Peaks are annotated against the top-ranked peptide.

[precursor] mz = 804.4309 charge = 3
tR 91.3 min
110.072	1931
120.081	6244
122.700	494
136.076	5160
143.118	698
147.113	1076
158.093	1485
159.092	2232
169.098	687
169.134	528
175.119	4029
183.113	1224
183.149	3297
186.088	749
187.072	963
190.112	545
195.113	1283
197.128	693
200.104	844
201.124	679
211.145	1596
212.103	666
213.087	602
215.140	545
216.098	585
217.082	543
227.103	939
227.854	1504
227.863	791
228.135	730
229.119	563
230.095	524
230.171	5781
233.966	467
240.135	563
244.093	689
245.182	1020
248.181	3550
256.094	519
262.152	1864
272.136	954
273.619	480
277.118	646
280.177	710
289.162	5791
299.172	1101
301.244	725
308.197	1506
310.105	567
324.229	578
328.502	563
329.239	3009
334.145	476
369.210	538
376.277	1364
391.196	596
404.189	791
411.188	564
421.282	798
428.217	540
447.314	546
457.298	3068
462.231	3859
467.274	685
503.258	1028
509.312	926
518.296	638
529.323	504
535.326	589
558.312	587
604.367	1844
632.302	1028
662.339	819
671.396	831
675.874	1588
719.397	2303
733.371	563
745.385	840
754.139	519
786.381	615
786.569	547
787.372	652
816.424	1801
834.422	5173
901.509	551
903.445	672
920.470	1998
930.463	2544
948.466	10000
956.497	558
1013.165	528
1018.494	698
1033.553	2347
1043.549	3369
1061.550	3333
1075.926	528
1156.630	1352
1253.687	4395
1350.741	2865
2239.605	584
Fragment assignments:
- y(1) +R, 175.119
- y(2) +N, 289.162
- y(3) +D, 404.189
- y(4) +V, 503.258
- y(5) +E, 632.302
- y(6) +L, 745.385
- y(7) +A, 816.424
- y(8) +N, 930.463
- y(9) +L, 1043.549
- y(10) +I, 1156.630
- y(11) +P, 1253.687
- y(12) +P, 1350.741
- y(12)²⁺, 675.874
- b(1) +(+229.16)-V, 329.239
- b(2) +Q, 457.298
- b(3) +F, 604.367
- b(4) +D, 719.397
- b(5) +D, 834.422
- b(6) +N, 948.466
- b(7) +L, 1061.550
- y(1)-NH3, 158.093
- y(2)-NH3, 272.136
- a(1), 301.244
- a(6), 920.470
- a(7), 1033.553
- internal-LP-CO, 183.149
- internal-NA, 186.088
- internal-PP, 195.113
- internal-EV-CO, 201.124
- internal-LP, 211.145
- internal-NL, 228.135
- internal-EV, 229.119
- internal-LNA, 299.172
- internal-LPP, 308.197
- internal-PIL, 324.229
- internal-LPPI, 421.282
- internal-NALE, 428.217
- internal-PILNA, 509.312
- internal-PPILN, 535.326
- Imm-F, 120.081
- intact tag, 230.171
Sequence: (+229.16)-VQFDDNLPPILNALEVDNR
Assignment confidence: confident, 99%
Elemental formula: C104[13C]4H172N27[15N]O34 | Share of listed intensity explained: 63% | Bond coverage: 18 of 18 | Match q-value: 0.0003 | Stretches of unproven order: none

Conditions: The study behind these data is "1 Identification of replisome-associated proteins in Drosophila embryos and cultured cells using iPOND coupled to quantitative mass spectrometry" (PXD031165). Biological source: Drosophila melanogaster. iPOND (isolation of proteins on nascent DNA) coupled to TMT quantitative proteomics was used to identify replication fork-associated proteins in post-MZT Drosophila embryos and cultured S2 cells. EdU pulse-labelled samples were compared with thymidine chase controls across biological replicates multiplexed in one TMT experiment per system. The sample: extract: iPOND streptavidin pull-down of EdU-labelled nascent chromatin; multiplexed conditions: EdU pulse and thymidine chase replicates. For digestion, trypsin was used. Ions fragmented via HCD.